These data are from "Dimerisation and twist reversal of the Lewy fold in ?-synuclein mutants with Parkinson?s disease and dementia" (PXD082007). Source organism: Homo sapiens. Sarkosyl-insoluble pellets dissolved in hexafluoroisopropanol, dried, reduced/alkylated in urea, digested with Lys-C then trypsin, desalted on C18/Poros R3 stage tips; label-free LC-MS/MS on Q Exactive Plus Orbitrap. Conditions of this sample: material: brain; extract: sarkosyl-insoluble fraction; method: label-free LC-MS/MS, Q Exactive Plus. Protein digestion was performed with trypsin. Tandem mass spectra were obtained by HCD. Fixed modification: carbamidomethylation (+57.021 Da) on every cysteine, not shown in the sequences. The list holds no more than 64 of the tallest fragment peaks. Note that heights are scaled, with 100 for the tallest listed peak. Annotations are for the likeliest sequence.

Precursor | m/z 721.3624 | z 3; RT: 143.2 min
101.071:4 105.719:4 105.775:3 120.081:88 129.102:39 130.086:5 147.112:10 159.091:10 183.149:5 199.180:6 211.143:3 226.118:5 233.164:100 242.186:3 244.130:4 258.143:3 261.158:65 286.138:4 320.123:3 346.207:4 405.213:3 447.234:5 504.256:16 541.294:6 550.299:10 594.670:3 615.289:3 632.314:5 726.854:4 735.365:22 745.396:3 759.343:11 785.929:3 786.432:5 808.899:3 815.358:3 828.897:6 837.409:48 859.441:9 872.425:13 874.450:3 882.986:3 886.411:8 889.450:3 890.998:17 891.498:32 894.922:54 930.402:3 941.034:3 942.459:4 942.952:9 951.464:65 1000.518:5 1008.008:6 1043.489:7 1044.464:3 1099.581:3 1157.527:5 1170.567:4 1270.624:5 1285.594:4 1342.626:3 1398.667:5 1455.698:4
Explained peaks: imm(Q) 101.071, imm(F) 120.081, y1-H2O 129.102, y1-NH3 130.086, y1 147.112, imm(W) 159.091, a2 233.164, y2-NH3 244.130, b2 261.158, internal IDG 286.138, internal DGF 320.123, y3 447.234, y4 504.256, y5-NH3 615.289, y5 632.314, y12-NH3++ 726.854, y12++ 735.365, y6 745.396, y13++ 808.899, y14-NH3++ 828.897, y14++ 837.409, y7 859.441, y15-NH3++ 886.411, y15++ 894.922, b16-H2O++ 942.459, b16-NH3++ 942.952, b16++ 951.464, y17++ 1008.008
Peptide matches:
  FLIDGFPRNQDNLQGWNK (99%)
Molecular formula: C98H144N28O28
Calculated monoisotopic mass: 2161.0705 Da
Mass error: -2.4 ppm
Share of listed intensity explained: 75%
Bonds covered: 13 of 17
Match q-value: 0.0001
From protein: UMP-CMP kinase (CMPK1, P30085)
Position in protein: 89-106
Order taken from the database: P7-D11